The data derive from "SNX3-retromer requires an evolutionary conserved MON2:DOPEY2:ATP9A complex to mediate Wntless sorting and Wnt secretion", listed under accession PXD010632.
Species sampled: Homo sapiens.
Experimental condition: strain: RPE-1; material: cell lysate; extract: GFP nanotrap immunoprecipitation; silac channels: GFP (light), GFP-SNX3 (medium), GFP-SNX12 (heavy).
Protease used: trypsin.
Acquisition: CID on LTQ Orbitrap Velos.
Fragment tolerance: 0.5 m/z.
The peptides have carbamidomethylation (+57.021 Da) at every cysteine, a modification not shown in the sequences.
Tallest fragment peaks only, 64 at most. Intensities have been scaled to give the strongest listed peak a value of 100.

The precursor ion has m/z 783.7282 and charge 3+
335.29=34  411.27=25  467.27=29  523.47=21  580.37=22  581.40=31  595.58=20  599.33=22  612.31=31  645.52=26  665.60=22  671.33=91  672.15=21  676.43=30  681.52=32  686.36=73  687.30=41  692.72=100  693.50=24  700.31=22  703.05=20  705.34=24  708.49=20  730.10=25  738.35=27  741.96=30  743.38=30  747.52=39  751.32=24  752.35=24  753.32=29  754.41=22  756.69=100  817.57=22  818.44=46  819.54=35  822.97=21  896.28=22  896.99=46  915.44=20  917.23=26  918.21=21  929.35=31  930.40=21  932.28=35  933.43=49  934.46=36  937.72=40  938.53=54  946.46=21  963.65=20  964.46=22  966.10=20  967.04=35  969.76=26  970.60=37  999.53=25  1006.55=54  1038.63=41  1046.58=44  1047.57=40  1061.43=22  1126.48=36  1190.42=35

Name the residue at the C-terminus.
Lysine (K)

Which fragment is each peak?
- y3 +PSK[Label:2H(4)], 335.29
- y5 +YT, 599.33
- y6 +S, 686.36
- y8 +DK[Label:2H(4)], 933.43
- y8²⁺, 467.27
- y9 +I, 1046.58
- y10²⁺ +I, 580.37
- y14²⁺, 822.97
- y17²⁺ +HM[Oxidation]F, 1038.63
- y17³⁺, 692.72
- b3 +CLH, 411.27
- b5 +M[Oxidation]F, 705.34
- b7 +LQ, 946.46
- b8 +D, 1061.43
- b9 +E, 1190.42
- y8-H2O, 915.44
- y7 or b6, 818.44
- y6 isotope, 687.30
- y8 isotope, 934.46

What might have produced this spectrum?
CLHM[Oxidation]FLQDEIIDK[Label:2H(4)]SYTPSK[Label:2H(4)], probability 0.99

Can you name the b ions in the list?
b3, b5, b7, b8 and b9.

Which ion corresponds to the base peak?
The signal at m/z 692.72 is annotated y17³⁺: the last 17 residues (HMFLQDEIIDKSYTPSK), charge 3+.

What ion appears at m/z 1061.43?
m/z: 1061.43 | Ion: b8 | Description: the first 8 residues (CLHMFLQD), charge 1+